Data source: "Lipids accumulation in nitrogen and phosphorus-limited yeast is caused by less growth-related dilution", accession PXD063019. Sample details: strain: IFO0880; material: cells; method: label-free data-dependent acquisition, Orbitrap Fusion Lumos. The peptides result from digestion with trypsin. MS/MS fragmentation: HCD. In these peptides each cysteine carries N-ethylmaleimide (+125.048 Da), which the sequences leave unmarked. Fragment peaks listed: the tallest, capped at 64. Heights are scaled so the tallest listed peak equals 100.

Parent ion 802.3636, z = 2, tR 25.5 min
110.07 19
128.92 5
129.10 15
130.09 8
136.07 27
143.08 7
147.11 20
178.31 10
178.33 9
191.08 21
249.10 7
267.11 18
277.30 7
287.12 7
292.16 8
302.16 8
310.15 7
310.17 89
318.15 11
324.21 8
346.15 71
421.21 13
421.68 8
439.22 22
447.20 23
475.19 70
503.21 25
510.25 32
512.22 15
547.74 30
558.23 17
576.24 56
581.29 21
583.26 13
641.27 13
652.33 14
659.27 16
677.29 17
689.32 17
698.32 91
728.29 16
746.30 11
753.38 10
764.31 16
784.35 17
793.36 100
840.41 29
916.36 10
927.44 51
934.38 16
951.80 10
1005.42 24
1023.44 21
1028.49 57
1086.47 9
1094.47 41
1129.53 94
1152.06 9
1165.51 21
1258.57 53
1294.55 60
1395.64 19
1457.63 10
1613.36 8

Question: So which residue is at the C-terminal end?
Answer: Lysine, i.e. K.

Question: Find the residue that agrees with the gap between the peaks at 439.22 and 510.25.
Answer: The spacing of 71.03 matches alanine (A), whose residue mass is 71.04.

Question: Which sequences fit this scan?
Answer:
1. [Gln->pyro-Glu]-QPHETTSSTAAAEYK (firm, 99%)

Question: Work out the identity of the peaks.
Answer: [(110.07, "immonium H"), (129.10, "y1-H2O"), (130.09, "y1-NH3"), (136.07, "immonium Y"), (143.08, "int(AA)"), (147.11, "y1"), (191.08, "b2-H2O"), (249.10, "int(HE-H2O)"), (267.11, "int(HE)"), (292.16, "y2-H2O"), (310.17, "y2"), (318.15, "a3"), (346.15, "b3"), (421.21, "y3-H2O"), (439.22, "y3"), (447.20, "a4"), (475.19, "b4"), (503.21, "b10-H2O++"), (510.25, "y4"), (512.22, "b10++"), (547.74, "b11++"), (558.23, "b5-H2O"), (576.24, "b5"), (581.29, "y5"), (583.26, "b12++"), (652.33, "y6"), (659.27, "b6-H2O"), (677.29, "b6"), (689.32, "y13-H2O++"), (698.32, "y13++"), (746.30, "b7-H2O"), (753.38, "y7"), (764.31, "b7"), (793.36, "precursor-H2O++"), (840.41, "y8"), (927.44, "y9"), (934.38, "b9-H2O"), (1005.42, "b10-H2O"), (1023.44, "b10"), (1028.49, "y10"), (1094.47, "b11"), (1129.53, "y11"), (1165.51, "b12"), (1258.57, "y12"), (1294.55, "b13"), (1395.64, "y13"), (1457.63, "b14")]

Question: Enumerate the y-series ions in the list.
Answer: y1, y2, y3, y4, y5, y6, y7, y8, y9, y10, y11, y12 and y13.

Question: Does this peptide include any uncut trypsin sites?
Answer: Missed sites: 0.

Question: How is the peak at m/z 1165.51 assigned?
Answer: Assignment for m/z 1165.51: b12, i.e. the first 12 residues (QPHETTSSTAAA), charge 1+.